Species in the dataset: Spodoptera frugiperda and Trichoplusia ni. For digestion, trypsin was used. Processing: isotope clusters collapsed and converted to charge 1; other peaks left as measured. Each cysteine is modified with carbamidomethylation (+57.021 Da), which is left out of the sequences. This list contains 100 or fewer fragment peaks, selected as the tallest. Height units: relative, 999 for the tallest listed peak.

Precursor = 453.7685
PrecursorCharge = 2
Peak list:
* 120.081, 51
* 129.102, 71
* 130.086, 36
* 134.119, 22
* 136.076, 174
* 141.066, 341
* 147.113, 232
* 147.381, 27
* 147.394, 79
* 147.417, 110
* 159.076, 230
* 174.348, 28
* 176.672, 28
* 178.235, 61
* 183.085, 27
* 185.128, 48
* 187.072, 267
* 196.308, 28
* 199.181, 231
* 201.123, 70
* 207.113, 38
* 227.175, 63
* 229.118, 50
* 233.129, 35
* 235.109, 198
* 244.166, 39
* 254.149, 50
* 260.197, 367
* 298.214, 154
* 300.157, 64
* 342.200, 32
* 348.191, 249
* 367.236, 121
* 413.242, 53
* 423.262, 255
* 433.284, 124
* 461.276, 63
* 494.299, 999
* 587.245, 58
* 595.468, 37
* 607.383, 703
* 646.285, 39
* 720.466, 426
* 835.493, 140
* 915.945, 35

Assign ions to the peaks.
y1 +K	147.113
y2 +L	260.197
y3 +Y	423.262
y4 +A	494.299
y5 +I	607.383
y6 +L	720.466
y7 +D	835.493
b2 +AD	187.072
b3 +L	300.157
b4 +I	413.242
y1-H2O	129.102
y1-NH3	130.086
a2	159.076
internal IA	185.128
internal LI-CO	199.181
internal DL-CO	201.123
internal AY-CO	207.113
internal LI	227.175
internal DL	229.118
internal AY	235.109
internal LIA	298.214
internal IAY	348.191
internal LIAY	461.276
Imm-Y	136.076

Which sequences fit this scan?
ADLIAYLK (85%) or ADIIAYLK (10%)
Mass alone cannot separate the I and L versions.